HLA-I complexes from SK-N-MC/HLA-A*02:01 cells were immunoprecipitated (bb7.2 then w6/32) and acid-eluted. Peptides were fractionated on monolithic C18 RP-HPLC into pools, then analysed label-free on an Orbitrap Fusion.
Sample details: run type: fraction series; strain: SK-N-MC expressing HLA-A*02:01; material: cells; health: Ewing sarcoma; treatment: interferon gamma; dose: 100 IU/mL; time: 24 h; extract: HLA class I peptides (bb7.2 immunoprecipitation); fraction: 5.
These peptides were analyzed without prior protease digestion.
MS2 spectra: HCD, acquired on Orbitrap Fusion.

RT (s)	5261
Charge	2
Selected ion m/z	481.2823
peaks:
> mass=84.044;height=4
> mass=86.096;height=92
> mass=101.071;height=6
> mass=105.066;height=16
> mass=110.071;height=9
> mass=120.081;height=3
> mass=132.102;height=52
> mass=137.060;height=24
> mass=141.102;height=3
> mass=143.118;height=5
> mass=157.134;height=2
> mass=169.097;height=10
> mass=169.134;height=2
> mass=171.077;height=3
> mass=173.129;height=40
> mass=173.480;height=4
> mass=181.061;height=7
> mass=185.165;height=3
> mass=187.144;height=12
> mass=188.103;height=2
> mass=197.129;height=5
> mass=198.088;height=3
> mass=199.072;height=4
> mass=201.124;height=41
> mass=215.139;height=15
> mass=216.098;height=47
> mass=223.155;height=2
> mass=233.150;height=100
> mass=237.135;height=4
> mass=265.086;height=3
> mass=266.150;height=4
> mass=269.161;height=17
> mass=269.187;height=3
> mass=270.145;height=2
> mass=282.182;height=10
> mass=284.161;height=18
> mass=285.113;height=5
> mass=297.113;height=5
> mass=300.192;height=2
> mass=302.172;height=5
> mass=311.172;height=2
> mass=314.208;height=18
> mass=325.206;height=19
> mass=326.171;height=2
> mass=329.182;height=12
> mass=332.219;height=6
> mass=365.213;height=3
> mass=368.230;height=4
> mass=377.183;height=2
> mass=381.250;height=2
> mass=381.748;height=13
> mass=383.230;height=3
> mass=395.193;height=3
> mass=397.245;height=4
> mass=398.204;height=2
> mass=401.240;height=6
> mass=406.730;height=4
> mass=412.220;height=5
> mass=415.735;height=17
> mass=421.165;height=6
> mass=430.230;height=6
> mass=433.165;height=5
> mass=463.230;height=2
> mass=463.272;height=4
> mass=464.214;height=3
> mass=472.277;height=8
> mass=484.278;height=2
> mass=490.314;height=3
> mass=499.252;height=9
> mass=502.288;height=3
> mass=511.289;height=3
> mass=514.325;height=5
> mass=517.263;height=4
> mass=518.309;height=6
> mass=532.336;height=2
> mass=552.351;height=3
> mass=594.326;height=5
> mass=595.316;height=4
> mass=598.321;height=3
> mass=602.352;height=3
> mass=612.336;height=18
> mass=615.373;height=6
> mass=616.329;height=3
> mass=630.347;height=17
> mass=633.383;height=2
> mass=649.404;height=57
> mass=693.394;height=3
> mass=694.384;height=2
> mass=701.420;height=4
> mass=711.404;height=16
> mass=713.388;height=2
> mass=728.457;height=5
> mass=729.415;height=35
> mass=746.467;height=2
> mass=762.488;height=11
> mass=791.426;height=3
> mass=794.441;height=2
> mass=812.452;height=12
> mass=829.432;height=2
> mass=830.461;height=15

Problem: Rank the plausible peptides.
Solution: SQITSLVTL
How sure: almost certain

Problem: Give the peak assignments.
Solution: immonium Q-NH3 at 84.04, immonium L/I at 86.10, immonium Q at 101.07, y1+ at 132.10, int. SL-CO at 173.13, a2+ at 188.10, b2-H2O+ at 198.09, b2-NH3+ at 199.07, int. SL at 201.12, y2-H2O+ at 215.14, b2+ at 216.10, y2+ at 233.15, int. SLV-H2O at 282.18, int. ITS-H2O at 284.16, int. SLV at 300.19, int. ITS at 302.17, b3-H2O+ at 311.17, y3-H2O+ at 314.21, b3+ at 329.18, y3+ at 332.22, int. TSLV at 401.24, b4-H2O+ at 412.22, b4+ at 430.23, p-H2O++ at 472.28, b5-H2O+ at 499.25, y5-H2O+ at 514.33, b5+ at 517.26, y5+ at 532.34, a6+ at 602.35, b6-H2O+ at 612.34, y6-H2O+ at 615.37, b6+ at 630.35, y6+ at 633.38, a7+ at 701.42, b7-H2O+ at 711.40, y7-H2O+ at 728.46, b7+ at 729.42, y7+ at 746.47, b8-H2O+ at 812.45, b8+ at 830.46

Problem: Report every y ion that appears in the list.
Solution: y1, y2, y3, y5, y6 and y7.

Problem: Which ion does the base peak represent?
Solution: m/z 233.150 is assigned as y2+, that is, the last 2 residues (TL), charge 1+.

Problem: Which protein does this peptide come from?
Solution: Origin recognition complex subunit 5 (ORC5, O43913), residues 382 to 390.

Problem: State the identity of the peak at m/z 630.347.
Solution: Identity of m/z 630.347: b6+ - the first 6 residues (SQITSL), charge 1+.